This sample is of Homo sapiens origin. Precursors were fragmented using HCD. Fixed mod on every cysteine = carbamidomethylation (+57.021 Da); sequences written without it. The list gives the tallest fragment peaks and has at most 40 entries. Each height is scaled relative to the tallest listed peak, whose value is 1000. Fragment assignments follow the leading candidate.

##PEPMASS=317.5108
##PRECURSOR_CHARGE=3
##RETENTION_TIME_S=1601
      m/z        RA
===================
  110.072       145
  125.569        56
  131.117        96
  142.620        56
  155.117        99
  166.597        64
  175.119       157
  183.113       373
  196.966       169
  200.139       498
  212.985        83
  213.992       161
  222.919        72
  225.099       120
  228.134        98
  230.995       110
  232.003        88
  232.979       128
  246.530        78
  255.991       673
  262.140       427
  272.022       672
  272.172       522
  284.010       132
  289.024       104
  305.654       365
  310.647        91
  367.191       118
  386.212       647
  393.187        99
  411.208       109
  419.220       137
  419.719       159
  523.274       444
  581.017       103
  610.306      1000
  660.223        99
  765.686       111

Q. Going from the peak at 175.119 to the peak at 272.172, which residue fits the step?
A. The gap equals 97.053 and corresponds to proline (P), which has a residue mass of 97.053.

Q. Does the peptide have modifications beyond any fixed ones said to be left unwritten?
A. No modification to report.

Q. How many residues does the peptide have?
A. Residue count: 8.

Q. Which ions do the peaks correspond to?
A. 110.072 immonium H | 175.119 y1 | 200.139 a2 | 225.099 int(SH) | 228.134 b2 | 262.140 y4++ | 272.172 y2 | 305.654 y5++ | 386.212 y3 | 419.220 y7++ | 523.274 y4 | 610.306 y5

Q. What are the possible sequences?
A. LNLSHNPR
Assignment confidence: 99%
Other contenders: none

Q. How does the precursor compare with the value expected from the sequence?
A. Compared with the calculated m/z (317.5104), the error amounts to +1.3 ppm.

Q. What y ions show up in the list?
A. y1, y2, y3, y4, y5 and y7.

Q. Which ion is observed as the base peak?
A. mz=610.306; ion=y5; description=the last 5 residues (SHNPR), charge 1+